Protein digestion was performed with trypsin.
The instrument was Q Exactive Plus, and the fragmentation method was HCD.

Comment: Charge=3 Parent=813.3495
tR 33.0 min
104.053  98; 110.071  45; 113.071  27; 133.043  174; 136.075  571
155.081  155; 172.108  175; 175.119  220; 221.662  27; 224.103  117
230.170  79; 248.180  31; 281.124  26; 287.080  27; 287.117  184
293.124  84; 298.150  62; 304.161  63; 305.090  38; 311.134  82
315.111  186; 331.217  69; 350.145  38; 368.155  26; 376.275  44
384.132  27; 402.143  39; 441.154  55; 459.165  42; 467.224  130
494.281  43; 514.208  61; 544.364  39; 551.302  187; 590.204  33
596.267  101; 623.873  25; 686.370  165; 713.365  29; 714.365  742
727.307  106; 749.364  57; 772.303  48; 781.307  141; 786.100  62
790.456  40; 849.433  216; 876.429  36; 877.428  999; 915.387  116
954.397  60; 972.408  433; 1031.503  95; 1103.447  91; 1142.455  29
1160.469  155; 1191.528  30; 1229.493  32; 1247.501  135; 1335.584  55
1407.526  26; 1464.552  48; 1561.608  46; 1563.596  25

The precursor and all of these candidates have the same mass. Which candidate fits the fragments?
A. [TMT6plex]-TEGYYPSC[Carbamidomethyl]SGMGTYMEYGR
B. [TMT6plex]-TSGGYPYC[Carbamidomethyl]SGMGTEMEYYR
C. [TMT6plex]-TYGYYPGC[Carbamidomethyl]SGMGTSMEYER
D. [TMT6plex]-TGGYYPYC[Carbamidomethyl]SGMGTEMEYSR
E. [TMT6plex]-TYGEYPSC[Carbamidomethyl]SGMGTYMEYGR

[TMT6plex]-TYGYYPGC[Carbamidomethyl]SGMGTSMEYER, listed as C. Totals of matched b and y ions: 2 for A, 2 for B, 22 for C, 11 for D and 4 for E.

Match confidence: 99%
Assignments: 877.428: b5; 714.365: b4; 136.075: imm(Y); 972.408: y8; 175.119: y1; 849.433: a5; 551.302: b3; 315.111: int(PGC[Carbamidomethyl]); 133.043: imm(C(cam)); 686.370: a4; 155.081: int(PG); 1160.469: y10; 781.307: y14^2+; 1247.501: y11; 467.224: y3; 915.387: y7; 727.307: y5; 596.267: y4; 104.053: imm(M); 1031.503: b7; 1103.447: y9; 230.170: cleaved tag; 331.217: b1; 304.161: y2; 954.397: y8-18; 1335.584: b10; 772.303: y14-18^2+; 1464.552: y13; 1561.608: y14; 494.281: b2; 459.165: int(PGC[Carbamidomethyl]SG); 402.143: int(PGC[Carbamidomethyl]S); 305.090: int(GC[Carbamidomethyl]S); 590.204: int(PGC[Carbamidomethyl]SGM); 1229.493: y11-18; 1191.528: b8; 1142.455: y10-18; 287.080: int(GC[Carbamidomethyl]S-18); 1407.526: y12